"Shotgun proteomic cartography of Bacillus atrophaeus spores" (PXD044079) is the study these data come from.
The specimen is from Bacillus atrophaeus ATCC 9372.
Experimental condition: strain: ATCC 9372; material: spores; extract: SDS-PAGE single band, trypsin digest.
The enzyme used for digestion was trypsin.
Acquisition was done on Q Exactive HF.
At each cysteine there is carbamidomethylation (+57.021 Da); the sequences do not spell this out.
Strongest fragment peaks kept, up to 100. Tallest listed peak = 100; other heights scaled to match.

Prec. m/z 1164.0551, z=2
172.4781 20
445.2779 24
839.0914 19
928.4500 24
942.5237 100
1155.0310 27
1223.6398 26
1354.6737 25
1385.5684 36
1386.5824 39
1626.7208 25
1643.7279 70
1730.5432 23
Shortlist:
1. GEGIDLVCEMSGHPSAIEQGLK: good, 90%
Calculated monoisotopic mass: 2326.0933 Da
Bonds covered: 6 of 21
Observed mass: 2326.096 Da
Residues the ladder does not order: G1-D5, L6-V7, C8-E9, S11-H13, P14-E18, Q19-K22
Fragment matches:
942.52: y9
1643.73: y15
1386.58: b13 isotope
1385.57: b13
1155.03: precursor-H2O++
1223.64: y12
1354.67: y13
1626.72: y15-NH3
445.28: y4
928.45: y17++